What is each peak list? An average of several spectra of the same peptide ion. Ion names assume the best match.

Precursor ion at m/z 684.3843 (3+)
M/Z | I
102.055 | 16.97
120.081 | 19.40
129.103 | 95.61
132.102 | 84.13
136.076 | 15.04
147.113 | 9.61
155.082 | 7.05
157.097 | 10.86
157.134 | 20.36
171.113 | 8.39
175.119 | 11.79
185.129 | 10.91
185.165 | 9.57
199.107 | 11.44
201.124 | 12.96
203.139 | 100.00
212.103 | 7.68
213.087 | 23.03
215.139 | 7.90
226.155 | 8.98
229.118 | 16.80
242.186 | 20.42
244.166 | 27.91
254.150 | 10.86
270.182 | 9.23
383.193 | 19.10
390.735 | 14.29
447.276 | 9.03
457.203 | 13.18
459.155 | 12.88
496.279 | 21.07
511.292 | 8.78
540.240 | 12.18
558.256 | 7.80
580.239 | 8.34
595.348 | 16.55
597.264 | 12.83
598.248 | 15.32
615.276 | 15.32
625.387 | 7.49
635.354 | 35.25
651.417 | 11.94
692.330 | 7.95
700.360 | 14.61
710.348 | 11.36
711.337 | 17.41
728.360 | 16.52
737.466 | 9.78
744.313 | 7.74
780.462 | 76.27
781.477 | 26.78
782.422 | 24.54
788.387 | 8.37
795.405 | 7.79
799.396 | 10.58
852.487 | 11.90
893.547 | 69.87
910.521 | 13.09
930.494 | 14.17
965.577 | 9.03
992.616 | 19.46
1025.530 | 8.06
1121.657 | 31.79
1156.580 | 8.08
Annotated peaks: 132.102 y1 +L | 203.139 y2 +A | 930.494 y10 | 157.097 b2 +GV | 270.182 b3 +L | 651.417 b7 | 780.462 b8 +E | 390.735 b8++ | 893.547 b9 +L | 447.276 b9++ | 992.616 b10 +V | 1121.657 b11 +E | 185.129 y2-H2O | 129.103 a2 | 242.186 a3 | 155.082 int PG | 171.113 int GI | 199.107 int PT | 201.124 int VE-CO | 226.155 int KP | 229.118 int VE | 254.150 int PGV | 383.193 int PGVE | 457.203 int PTSGN | 496.279 int PGVEL | 558.256 int PTSGNT | 595.348 int PGVELV | 102.055 imm(E) | 781.477 b8 iso1
Rank 1: GVLKPGVELVEPTSGNTGIAL - 0.90
Modifications: none
Calculated monoisotopic mass: 2050.1310 Da
Share of listed intensity explained: 62%
Protein match: Cysteine synthase A (cysK, P0ABK5)

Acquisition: Sample from Escherichia coli. Fragmentation was done with HCD.